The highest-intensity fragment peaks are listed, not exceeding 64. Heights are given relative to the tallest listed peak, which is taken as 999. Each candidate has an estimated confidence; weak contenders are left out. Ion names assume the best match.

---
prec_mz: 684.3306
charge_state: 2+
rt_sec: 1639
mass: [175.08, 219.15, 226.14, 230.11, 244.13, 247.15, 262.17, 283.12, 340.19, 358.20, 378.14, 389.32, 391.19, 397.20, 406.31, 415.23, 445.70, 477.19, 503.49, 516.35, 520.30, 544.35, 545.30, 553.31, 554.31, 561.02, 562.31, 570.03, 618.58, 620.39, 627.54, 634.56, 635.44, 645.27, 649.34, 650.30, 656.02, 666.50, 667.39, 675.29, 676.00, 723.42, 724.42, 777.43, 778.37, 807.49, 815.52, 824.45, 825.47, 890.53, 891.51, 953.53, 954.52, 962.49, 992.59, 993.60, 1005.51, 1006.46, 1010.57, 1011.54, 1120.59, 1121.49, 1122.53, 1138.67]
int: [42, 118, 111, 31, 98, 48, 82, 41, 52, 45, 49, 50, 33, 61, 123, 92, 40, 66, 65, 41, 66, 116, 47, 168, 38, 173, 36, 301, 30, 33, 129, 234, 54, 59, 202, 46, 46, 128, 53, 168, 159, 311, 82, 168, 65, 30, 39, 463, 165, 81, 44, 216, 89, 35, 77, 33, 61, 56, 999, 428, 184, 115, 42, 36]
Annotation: y1 175.08; y2 262.17; y4 406.31; y5 553.31; y6 666.50; y7 723.42; y8 824.45; y9 953.53; y10 1010.57; y11 1138.67; y11 2+ 570.03; y12 2+ 627.54; y13 2+ 656.02; b3 230.11; b4 358.20; b5 415.23; b6 544.35; b7 645.27; b9 815.52; b10 962.49; y2-H2O 244.13; y4-NH3 389.32; y6-NH3 649.34; y8-NH3 807.49; y10-H2O 992.59; y11-H2O 1120.59; y11-H2O 2+ 561.02; b4-H2O 340.19; b5-H2O 397.20; a6 516.35; precursor-H2O 2+ 675.29; b6 13C 545.30; y5 13C 554.31; y6-NH3 13C 650.30; y6 13C 667.39; y7 13C 724.42; y8 13C 825.47; y9 13C 954.52; y10 13C 1011.54; y11-H2O 13C 1121.49
Rank 1: GGDKGETGLFGSSR (firm, 99%)
PTMs: none; Monoisotopic mass: 1366.6477 Da; Precursor mass error: -0.8 ppm; Matched intensity: 77%; Neutral mass: 1366.647 Da; Order not shown by the fragments: G11-S12

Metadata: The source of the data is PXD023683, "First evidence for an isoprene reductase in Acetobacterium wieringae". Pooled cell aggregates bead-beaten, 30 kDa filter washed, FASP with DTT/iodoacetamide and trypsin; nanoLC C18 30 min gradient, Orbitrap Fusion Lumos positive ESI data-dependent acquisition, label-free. Recorded for this sample: organism: enrichment culture (Acetobacterium wieringae and Comamonas sp.); material: cells; medium: H2/bicarbonate minimal medium; treatment: isoprene; time: 10 days. The proteins had been digested by trypsin. Spectra from Orbitrap Fusion Lumos, fragmentation method HCD. Fragment m/z values are accurate only to about 0.5.